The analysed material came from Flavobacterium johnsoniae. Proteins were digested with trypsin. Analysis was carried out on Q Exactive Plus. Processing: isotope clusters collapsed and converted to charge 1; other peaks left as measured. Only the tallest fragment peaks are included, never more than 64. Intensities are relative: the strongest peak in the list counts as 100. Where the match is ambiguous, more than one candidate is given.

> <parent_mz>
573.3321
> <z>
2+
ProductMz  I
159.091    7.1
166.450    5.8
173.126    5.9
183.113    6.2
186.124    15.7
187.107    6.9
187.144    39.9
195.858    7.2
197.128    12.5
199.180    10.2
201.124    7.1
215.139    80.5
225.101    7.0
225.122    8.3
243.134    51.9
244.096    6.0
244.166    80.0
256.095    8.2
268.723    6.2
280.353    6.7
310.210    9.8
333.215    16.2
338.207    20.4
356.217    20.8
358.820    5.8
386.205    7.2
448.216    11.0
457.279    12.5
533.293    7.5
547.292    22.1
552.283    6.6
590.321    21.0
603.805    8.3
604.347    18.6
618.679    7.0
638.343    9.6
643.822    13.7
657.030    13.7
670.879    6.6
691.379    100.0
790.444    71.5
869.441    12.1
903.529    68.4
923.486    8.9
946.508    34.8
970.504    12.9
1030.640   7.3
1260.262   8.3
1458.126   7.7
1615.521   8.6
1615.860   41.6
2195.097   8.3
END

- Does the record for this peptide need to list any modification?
  No reportable modification.

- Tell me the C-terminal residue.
  Lysine, written K.

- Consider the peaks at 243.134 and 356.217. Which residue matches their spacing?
  Observed 113.083, residue mass 113.084, matched to leucine or isoleucine (L/I).

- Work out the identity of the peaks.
  244.166 → y2 +PK
457.279 → y5 +GGV
604.347 → y6 +F
691.379 → y7 +S
790.444 → y8 +V
903.529 → y9 +I
243.134 → b2 +EI
356.217 → b3 +I
225.122 → b2-18
338.207 → b3-18
215.139 → a2
187.107 → internal-VS
197.128 → internal-VP

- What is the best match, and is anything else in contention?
  EIIVSFGGVPK
Match confidence: almost certain, 99%